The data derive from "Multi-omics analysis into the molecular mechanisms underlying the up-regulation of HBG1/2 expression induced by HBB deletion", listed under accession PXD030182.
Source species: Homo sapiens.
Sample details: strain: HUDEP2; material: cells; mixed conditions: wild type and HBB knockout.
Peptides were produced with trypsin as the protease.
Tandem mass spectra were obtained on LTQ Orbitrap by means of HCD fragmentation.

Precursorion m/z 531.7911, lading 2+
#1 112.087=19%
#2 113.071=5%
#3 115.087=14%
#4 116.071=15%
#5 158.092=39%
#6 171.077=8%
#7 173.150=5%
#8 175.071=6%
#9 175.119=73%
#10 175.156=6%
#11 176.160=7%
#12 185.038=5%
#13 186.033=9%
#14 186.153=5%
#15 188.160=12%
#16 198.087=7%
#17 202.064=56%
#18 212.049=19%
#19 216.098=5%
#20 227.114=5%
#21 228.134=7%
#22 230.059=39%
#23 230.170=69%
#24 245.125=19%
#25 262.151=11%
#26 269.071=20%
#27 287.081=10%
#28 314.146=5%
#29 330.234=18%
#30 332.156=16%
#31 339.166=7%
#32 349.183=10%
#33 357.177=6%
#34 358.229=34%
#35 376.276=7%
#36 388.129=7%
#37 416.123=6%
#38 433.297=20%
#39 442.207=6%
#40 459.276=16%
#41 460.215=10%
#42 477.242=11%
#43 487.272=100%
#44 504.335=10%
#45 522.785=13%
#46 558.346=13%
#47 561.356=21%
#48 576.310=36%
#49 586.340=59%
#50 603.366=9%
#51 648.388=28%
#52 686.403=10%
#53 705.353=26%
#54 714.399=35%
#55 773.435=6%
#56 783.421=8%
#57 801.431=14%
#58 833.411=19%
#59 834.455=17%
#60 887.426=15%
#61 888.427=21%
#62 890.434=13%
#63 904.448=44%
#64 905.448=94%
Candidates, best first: {"[TMT6plex]-QEVQSSR": "99%"}
Chemical formula: C40[13C]4H76N13[15N]O16 | Calculated monoisotopic mass: 1061.5668 Da | Precursor mass error: +0.8 ppm | Bonds covered: 6 of 6 | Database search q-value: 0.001 | Protein: Heterogeneous nuclear ribonucleoproteins A2/B1 (HNRNPA2B1, P22626) | Protein positions: 194-200 | Protein's organism: Homo sapiens | Precursor neutral mass: 1061.568 Da | Order taken from the database: none
Fragment ions: imm(R-NH3) = 112.087; y1-NH3 = 158.092; internal SS = 175.071; y1 = 175.119; internal QS-H2O = 198.087; internal QS = 216.098; internal VQ = 228.134; tag ion = 230.170; y2-NH3 = 245.125; y2 = 262.151; a1 = 330.234; y3-NH3 = 332.156; internal EVQ-H2O = 339.166; y3 = 349.183; internal EVQ = 357.177; b1 = 358.229; a2 = 459.276; y4-NH3 = 460.215; y4 = 477.242; b2 = 487.272; precursor-H2O^2+ = 522.785; a3 = 558.346; y5 = 576.310; b3 = 586.340; a4 = 686.403; y6 = 705.353; b4 = 714.399; a5 = 773.435; b5-H2O = 783.421; b5 = 801.431